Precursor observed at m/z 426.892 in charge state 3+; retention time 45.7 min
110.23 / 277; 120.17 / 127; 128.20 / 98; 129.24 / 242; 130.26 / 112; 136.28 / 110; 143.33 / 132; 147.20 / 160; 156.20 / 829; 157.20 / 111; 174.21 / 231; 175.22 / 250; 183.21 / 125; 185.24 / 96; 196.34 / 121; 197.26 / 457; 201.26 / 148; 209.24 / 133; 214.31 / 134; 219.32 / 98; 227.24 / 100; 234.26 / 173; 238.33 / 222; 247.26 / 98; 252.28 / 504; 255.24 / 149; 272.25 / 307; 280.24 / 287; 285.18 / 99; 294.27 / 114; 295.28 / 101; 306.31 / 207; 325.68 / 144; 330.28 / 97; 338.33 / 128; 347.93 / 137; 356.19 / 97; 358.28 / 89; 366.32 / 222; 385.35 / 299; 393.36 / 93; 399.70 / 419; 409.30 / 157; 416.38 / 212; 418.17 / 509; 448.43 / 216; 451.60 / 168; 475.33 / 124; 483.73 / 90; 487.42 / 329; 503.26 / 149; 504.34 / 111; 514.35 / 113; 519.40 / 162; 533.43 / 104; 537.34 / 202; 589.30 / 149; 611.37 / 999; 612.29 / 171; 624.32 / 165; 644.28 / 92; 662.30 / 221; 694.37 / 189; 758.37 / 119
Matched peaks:
y1 +R	175.22
y2 +P	272.25
y3 +I	385.35
y4 +E	514.35
y5 +P	611.37
y5(2+)	306.31
y6 +M(ox)	758.37
y8(2+) +AH	483.73
y9(2+) +A	519.40
b4-18	366.32
b5-18(2+)	252.28
a2	214.31
a3	285.18
imm H	110.23
y5 isotope	612.29
Interpretation: QLAAHM(ox)PEIPR (99%)
Molecular formula: C55H91N17O16S | Explained intensity: 31% | Cleavages seen: 8 of 10 | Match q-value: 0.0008 | Measured neutral mass: 1277.654 Da

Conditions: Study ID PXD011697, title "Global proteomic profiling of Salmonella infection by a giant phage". Taxonomy: Salmonella phage SPN3US. Digestion was done with trypsin. The instrument in this experiment was Orbitrap Fusion Lumos. Expect fragment mass errors of up to 0.5 m/z.